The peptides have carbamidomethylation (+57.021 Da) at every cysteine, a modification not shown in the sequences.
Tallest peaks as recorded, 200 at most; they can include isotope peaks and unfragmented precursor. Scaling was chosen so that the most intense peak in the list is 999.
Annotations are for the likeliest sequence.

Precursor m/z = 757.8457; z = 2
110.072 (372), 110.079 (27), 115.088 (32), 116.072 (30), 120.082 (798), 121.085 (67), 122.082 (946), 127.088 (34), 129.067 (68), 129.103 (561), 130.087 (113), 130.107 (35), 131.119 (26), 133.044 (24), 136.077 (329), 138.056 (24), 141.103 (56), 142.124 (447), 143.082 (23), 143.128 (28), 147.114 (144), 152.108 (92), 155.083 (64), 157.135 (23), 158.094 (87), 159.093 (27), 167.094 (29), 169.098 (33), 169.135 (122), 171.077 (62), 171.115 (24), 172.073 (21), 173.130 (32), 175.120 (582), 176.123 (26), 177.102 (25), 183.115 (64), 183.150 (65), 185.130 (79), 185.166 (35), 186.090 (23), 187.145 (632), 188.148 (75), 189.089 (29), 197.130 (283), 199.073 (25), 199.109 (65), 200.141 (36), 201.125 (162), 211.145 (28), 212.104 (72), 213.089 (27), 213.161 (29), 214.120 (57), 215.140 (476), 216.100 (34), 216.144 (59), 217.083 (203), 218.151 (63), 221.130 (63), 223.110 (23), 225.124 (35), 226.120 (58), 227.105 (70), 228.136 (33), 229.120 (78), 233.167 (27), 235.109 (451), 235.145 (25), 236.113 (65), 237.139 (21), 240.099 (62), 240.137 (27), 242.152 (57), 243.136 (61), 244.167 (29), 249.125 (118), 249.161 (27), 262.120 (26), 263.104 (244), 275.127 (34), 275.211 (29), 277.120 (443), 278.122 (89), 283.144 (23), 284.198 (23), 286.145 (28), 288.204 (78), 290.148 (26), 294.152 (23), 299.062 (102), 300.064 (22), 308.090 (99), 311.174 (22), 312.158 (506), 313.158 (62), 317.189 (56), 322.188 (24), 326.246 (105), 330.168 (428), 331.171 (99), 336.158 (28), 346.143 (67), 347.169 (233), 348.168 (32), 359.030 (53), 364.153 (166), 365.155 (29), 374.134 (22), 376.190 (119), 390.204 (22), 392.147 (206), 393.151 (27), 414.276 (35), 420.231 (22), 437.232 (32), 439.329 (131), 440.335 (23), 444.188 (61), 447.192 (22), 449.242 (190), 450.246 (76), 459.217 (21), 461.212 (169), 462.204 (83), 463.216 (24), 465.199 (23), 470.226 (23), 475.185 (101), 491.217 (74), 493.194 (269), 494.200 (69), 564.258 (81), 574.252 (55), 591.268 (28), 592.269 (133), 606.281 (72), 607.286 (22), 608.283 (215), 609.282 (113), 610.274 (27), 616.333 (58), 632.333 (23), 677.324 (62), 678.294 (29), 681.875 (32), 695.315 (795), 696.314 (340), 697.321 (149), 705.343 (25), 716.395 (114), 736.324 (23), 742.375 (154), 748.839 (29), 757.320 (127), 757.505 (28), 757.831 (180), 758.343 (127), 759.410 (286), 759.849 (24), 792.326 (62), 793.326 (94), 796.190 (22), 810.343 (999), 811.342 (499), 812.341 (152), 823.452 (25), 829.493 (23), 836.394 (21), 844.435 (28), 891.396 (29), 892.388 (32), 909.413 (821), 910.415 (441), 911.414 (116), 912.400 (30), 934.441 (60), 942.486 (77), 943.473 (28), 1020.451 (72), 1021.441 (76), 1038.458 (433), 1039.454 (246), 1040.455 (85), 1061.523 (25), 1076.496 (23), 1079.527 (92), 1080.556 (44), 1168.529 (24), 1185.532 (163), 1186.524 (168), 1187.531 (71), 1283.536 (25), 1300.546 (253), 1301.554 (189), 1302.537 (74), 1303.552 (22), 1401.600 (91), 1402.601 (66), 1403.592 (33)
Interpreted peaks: 175.12 = y1 +R | 290.15 = y2 +D | 347.17 = y3 +G | 461.21 = y4 +N | 608.28 = y5 +F | 695.32 = y6 +S | 810.34 = y7 +D | 909.41 = y8 +V | 1038.46 = y9 +E | 1185.53 = y10 +F | 1300.55 = y11 +D | 1401.60 = y12 +T | 215.14 = b2 +IT | 330.17 = b3 +D | 606.28 = b5 +FE | 705.34 = b6 +V | 1168.53 = b10 | 158.09 = y1-NH3 | 444.19 = y4-NH3 | 678.29 = y6-NH3 | 792.33 = y7-H2O | 891.40 = y8-H2O | 892.39 = y8-NH3 | 1020.45 = y9-H2O | 1283.54 = y11-NH3 | 197.13 = b2-H2O | 312.16 = b3-H2O | 187.15 = a2 | 748.84 = precursor-H2O²⁺ | 172.07 = internal NG | 189.09 = internal TD-CO | 199.07 = internal TD-H2O | 201.13 = internal EV-CO | 217.08 = internal TD | 229.12 = internal EV | 235.11 = internal SF | 249.13 = internal FE-CO | 262.12 = internal FN | 263.10 = internal DF | 277.12 = internal FE | 346.14 = internal TDF-H2O | 364.15 = internal TDF | 374.13 = internal DFE-H2O | 376.19 = internal FEV | 392.15 = internal DFE | 491.22 = internal DFEV | 493.19 = internal TDFE | 120.08 = immonium F | 121.09 = immonium F 13C | 176.12 = y1 13C | 188.15 = a2 13C | 216.14 = b2 13C | 236.11 = internal SF 13C | 278.12 = internal FE 13C | 313.16 = b3-H2O 13C | 331.17 = b3 13C | 365.16 = internal TDF 13C | 393.15 = internal DFE 13C | 494.20 = internal TDFE 13C | 607.29 = b5 13C | 609.28 = y5 13C | 696.31 = y6 13C | 697.32 = y6 13C2 | 811.34 = y7 13C | 812.34 = y7 13C2 | 910.42 = y8 13C | 911.41 = y8 13C2 | 1039.45 = y9 13C | 1040.46 = y9 13C2 | 1301.55 = y11 13C | 1402.60 = y12 13C
Putative IDs:
#1 ITDFEVDSFNGDR, firm, 99%
Modifications: none
Elemental formula: C65H95N17O25
Calculated monoisotopic mass: 1513.6685 Da
Intensity explained: 60%
Bond coverage: 12 of 12
Organism: Ixodes scapularis
Observed mass: 1513.677 Da

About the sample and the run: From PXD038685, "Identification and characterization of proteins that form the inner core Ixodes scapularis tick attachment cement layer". Species in the dataset: Ixodes scapularis and Oryctolagus cuniculus. The study identifies proteins forming the inner core layer of Ixodes scapularis attachment cement, aiming to find targets whose disruption would prevent tick feeding. Cement was isolated by laser-capture microdissection from cryosections of rabbit skin biopsies at sites where adult female ticks had been attached for 6 h or 24 h, and proteins were identified by LC-MS/MS, with unfed tick mouthparts used for comparison. Recorded for this sample: extract: urea protein extract, trypsin digest. Digestion was done with trypsin. For these measurements the instrument was Q Exactive HF.